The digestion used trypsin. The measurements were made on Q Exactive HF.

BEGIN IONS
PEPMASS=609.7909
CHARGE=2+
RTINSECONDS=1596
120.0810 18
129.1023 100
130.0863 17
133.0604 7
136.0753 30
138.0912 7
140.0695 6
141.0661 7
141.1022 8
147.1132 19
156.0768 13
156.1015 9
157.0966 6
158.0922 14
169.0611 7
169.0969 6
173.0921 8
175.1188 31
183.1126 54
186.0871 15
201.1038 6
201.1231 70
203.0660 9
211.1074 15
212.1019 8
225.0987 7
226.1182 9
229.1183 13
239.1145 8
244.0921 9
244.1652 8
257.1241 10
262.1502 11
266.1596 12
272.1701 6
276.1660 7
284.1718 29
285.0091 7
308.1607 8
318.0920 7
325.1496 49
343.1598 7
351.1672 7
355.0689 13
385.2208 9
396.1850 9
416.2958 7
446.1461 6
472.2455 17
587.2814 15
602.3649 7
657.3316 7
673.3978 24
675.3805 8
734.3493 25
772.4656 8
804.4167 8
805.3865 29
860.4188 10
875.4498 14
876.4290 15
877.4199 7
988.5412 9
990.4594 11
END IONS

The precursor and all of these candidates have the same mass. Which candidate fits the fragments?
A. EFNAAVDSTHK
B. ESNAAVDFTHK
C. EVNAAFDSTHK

Result: C, EVNAAFDSTHK.

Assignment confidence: 99%
Ions assigned:
120.0810 → F immonium
129.1023 → y1-H2O
130.0863 → y1-NH3
147.1132 → y1
201.1231 → a2
211.1074 → b2-H2O
229.1183 → b2
257.1241 → internal NAA
266.1596 → y2-H2O
284.1718 → y2
325.1496 → b3-H2O
343.1598 → b3
385.2208 → y3
396.1850 → b4-H2O
472.2455 → y4
587.2814 → y5
734.3493 → y6
805.3865 → y7
876.4290 → y8
990.4594 → y9